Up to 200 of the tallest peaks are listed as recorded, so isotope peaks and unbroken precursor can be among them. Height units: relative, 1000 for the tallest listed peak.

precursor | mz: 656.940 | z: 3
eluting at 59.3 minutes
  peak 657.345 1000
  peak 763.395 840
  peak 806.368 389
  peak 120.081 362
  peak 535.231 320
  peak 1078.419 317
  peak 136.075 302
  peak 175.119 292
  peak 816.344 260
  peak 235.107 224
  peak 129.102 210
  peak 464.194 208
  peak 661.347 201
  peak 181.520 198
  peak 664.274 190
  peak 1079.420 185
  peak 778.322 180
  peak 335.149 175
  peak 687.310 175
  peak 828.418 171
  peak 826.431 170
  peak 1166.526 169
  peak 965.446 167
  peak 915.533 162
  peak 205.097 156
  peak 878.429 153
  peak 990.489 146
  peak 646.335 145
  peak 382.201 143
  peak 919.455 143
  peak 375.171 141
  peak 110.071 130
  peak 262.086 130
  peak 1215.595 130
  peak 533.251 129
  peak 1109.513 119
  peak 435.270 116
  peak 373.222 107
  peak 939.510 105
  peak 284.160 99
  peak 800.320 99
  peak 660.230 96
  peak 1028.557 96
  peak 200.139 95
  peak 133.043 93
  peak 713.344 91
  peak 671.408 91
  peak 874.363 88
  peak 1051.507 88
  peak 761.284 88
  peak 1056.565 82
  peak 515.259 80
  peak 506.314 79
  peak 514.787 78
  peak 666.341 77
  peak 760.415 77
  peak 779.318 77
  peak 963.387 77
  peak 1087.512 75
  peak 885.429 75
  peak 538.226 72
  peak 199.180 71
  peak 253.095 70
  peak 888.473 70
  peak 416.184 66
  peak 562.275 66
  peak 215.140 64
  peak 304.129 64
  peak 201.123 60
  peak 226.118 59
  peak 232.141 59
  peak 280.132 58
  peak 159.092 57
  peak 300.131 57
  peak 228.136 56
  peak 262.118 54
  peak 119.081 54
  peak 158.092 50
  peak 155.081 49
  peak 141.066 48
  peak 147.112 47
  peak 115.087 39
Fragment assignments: [(175.119, "y1"), (335.149, "y2"), (464.194, "y3"), (535.231, "y4"), (664.274, "y5"), (778.322, "y6"), (800.320, "b7"), (963.387, "b8"), (1078.419, "b9"), (158.092, "y1-NH3"), (761.284, "y6-NH3"), (874.363, "y7-NH3"), (816.344, "y13-H2O^2+"), (235.107, "a2"), (110.071, "imm H"), (120.081, "imm F"), (133.043, "imm C(cam)"), (136.075, "imm Y"), (1079.420, "b9 isotope")]
Rank 1: DFGVHDEYDLNEAEC[Carbamidomethyl]R
Chance of being right: 99%
Modified residues: carbamidomethylation on C15
Molecular formula: C82H117N23O32S
Share of listed intensity explained: 30%
Backbone bonds with an ion: 9 of 15
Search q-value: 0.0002
Species: Toxoplasma gondii
Measured neutral mass: 1967.798 Da
Order not fixed by the main ion series: D1-E7
Likely co-fragmented peptide: FGGSSDPC[Carbamidomethyl]AFIR (2+, m/z 657.30): b2 205.097, b3 262.118, y3 435.270, y4 506.314, y5 666.341, y6 763.395, y10 1109.513, y11 1166.526

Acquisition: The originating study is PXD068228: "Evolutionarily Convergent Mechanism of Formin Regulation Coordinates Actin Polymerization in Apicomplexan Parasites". Taxonomy: Toxoplasma gondii ME49. Conditions of this sample: strain: ME49; extract: in-gel tryptic digest. The protease here was trypsin. MS/MS acquired on Orbitrap Eclipse.